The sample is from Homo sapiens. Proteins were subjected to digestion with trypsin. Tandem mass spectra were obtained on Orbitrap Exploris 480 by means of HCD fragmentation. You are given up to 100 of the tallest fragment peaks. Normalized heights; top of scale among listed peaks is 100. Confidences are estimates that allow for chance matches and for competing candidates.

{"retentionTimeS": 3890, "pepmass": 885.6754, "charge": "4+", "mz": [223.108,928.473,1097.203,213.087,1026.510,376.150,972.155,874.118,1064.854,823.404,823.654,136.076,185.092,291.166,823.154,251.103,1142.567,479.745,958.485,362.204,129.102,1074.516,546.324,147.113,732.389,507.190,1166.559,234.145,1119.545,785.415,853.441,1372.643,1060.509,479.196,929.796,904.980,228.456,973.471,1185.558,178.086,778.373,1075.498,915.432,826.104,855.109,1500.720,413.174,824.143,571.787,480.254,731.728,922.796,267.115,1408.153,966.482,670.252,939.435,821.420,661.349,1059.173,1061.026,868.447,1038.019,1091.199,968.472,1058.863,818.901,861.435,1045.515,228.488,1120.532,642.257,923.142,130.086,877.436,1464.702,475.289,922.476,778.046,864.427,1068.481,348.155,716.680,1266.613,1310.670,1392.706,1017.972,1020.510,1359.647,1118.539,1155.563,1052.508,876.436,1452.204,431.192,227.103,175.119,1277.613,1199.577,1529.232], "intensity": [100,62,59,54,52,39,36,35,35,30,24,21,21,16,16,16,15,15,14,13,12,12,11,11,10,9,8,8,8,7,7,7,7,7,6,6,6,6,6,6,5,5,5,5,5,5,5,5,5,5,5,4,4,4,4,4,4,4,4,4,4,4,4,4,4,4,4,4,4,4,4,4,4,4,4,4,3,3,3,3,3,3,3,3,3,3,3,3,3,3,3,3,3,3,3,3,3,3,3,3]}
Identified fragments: {"147.11": "y1", "234.15": "y2", "291.17": "y3", "362.20": "y4", "475.29": "y5", "546.32": "y6", "661.35": "y7", "732.39": "y8", "861.44": "y9", "958.49": "y10", "479.75": "y10^2", "1045.52": "y11", "1142.57": "y12", "571.79": "y12^2", "904.98": "y18^2", "731.73": "y21^3", "826.10": "y24^3", "855.11": "y25^3", "1310.67": "y26^2", "874.12": "y26^3", "928.47": "y27^3", "972.16": "y28^3", "1026.51": "y29^3", "1064.85": "y30^3", "1097.20": "y31^3", "823.15": "y31^4", "251.10": "b2", "348.16": "b3", "129.10": "y1-H2O", "130.09": "y1-NH3", "223.11": "a2", "185.09": "internal SP", "213.09": "internal PD", "227.10": "internal PE", "376.15": "internal YPD", "507.19": "internal PDYM", "670.25": "internal PDYMY", "136.08": "imm. Y", "823.40": "y31^4 iso1", "823.65": "y31^4 iso2"}
Hits:
#1 SYPDYMYGSPGELRDRAPQTLPSPEADALAGSK, probability 0.99
Chemical formula: C154H235N41O53S | Calculated monoisotopic mass: 3538.6675 Da | Mass error: +1.4 ppm | Explained intensity: 75% | Cleavages seen: 22 of 32 | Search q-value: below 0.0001 | Protein: Homeobox protein Hox-C9 (HOXC9, P31274) | Position in protein: 137-169 | Precursor neutral mass: 3538.672 Da